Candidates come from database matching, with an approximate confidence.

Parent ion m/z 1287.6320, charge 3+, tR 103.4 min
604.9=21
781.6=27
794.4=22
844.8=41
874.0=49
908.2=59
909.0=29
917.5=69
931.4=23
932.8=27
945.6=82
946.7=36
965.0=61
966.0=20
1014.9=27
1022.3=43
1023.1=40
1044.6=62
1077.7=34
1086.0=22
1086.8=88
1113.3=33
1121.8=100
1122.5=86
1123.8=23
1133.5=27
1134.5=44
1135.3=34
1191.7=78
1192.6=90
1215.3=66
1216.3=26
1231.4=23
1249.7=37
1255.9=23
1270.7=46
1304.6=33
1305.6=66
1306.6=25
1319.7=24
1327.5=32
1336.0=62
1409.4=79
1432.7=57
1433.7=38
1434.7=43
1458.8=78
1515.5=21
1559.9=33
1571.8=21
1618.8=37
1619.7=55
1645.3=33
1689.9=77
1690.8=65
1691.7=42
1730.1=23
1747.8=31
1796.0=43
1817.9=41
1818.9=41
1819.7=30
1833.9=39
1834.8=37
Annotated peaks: 794.4 is b5, 874.0 is b14 2+, 917.5 is b15 2+, 945.6 is y8, 946.7 is y8 iso1, 1014.9 is y17 2+, 1044.6 is y9, 1086.8 is y19 2+ or b18 2+, 1133.5 is b8, 1191.7 is y10, 1215.3 is y21 2+ or b20 2+, 1304.6 is y11, 1319.7 is b10, 1336.0 is b22 2+, 1409.4 is b23 2+, 1432.7 is b11 or y12, 1458.8 is b24 2+, 1618.8 is y13, 1645.3 is b27 2+, 1689.9 is y14 or b13, 1730.1 is b29-H2O 2+, 1817.9 is y15, 1818.9 is y15 iso1, 1833.9 is b15, 1834.8 is b15 iso1
Peptide call: (tmt)-YLC(cam)GAHSDGQ(deam)LQEGSPIQAWQLFVNEESTIPR (confidence 50%); else (tmt)-YLC(cam)GAHSDGQLQEGSPIQAWQ(deam)LFVNEESTIPR (confidence 20%); else (tmt)-YLC(cam)GAHSDGQLQ(deam)EGSPIQAWQLFVNEESTIPR (confidence 15%); else (tmt)-YLC(cam)GAHSDGQLQEGSPIQAWQLFVNEESTIPR at M+1 (confidence 5%)
Species: Homo sapiens
Measured neutral mass: 3859.874 Da

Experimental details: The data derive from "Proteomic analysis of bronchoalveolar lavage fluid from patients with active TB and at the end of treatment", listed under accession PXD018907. Sample origin: Homo sapiens. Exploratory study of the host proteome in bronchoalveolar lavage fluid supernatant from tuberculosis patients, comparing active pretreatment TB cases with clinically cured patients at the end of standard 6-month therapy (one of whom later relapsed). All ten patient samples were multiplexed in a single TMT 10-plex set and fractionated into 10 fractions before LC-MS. Recorded for this sample: material: bronchoalveolar lavage fluid supernatant; mixed groups: active TB pretreatment and end of treatment in one TMT set; extract: albumin and IgG depleted, C18 StageTip fractionated peptides; fraction: fraction 9. Cleaved with trypsin. The instrument was Orbitrap Fusion Lumos, and the fragmentation method was CID. Expect fragment mass errors of up to 0.5 m/z.